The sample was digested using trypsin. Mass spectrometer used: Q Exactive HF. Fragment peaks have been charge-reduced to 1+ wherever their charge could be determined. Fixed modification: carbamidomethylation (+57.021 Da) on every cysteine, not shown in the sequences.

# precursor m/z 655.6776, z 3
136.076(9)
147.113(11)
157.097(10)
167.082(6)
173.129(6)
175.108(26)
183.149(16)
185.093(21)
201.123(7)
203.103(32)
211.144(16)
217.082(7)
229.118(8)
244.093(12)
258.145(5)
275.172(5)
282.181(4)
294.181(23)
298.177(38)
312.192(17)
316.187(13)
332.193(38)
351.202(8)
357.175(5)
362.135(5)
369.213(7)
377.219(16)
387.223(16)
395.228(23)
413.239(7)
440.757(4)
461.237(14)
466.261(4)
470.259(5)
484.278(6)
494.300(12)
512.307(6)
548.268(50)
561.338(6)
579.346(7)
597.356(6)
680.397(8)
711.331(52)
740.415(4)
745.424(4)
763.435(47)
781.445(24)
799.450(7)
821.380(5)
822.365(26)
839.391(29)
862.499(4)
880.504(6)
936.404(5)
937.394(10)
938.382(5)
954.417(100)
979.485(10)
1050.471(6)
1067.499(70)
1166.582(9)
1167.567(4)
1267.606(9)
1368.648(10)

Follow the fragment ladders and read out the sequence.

Neutral mass 1964.011 Da (precursor m/z 655.6776, 3+).

y ladder as read from the C-terminus, with water plus a proton (19.018) as the base:
y1 147.113: +128.095 = K
y2 275.172: +128.059 = Q
y3 332.193: +57.021 = G
y4 461.237: +129.044 = E
y5 548.268: +87.031 = S
y6 711.331: +163.063 = Y
y7 839.391: +128.060 = Q
y8 954.417: +115.026 = D
y9 1067.499: +113.082 = L/I
y10 1166.582: +99.083 = V
MH+ exceeds the last y ion by 798.44, corresponding to a gap, left open

The b ions, taken from the N-terminus, build up from a proton (1.007):
b2 203.103: +202.096 = a gap that fits A + M, or T + T (order open)
b3 316.187: +113.084 = L/I
b4 387.223: +71.036 = A
b5 484.278: +97.055 = P
b6 597.356: +113.078 = L/I
b8 799.450: +202.094 = a gap that fits A + M, or T + T (order open)

Together the steps give [202.096]LAPL[202.094]VLDQYSEGQK, with each open stretch written as its mass. Each L may be isoleucine.

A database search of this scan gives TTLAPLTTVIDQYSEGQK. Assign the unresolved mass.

202.096 Da is TT, whose residues add up to 202.095.
202.094 Da is TT, whose residues add up to 202.095.
The peptide's calculated mass is 1964.010 Da.

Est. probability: 99%
Peak annotations: y8 (954.42) | y9 (1067.50) | y6 (711.33) | y5 (548.27) | y3 (332.19) | b3-H2O (298.18) | b2 (203.10) | y7 (839.39) | y7-NH3 (822.37) | a2 (175.11) | b8-H2O (781.45) | internal-PLT-H2O (294.18) | b2-H2O (185.09) | internal-PLT (312.19) | internal-PL-CO (183.15) | b4 (387.22) | internal-PL (211.14) | y4 (461.24) | b3 (316.19) | internal-DQ (244.09) | y1 (147.11) | y12 (1368.65) | y8-NH3 (937.39) | imm Y (136.08) | y11 (1267.61) | y10 (1166.58) | internal-ID (229.12) | b7-H2O (680.40) | b4-H2O (369.21) | b8 (799.45) | b6-H2O (579.35) | internal-TV (201.12) | internal-PLTT (413.24) | internal-SE (217.08) | internal-TV-CO (173.13) | internal-PLTTV (512.31) | b5 (484.28) | b6 (597.36) | b9-H2O (880.50) | y9-NH3 (1050.47) | y2 (275.17) | y7-H2O (821.38) | y2-NH3 (258.15) | y8-H2O (936.40) | internal-IDQ (357.18) | internal-LAP (282.18) | b5-H2O (466.26)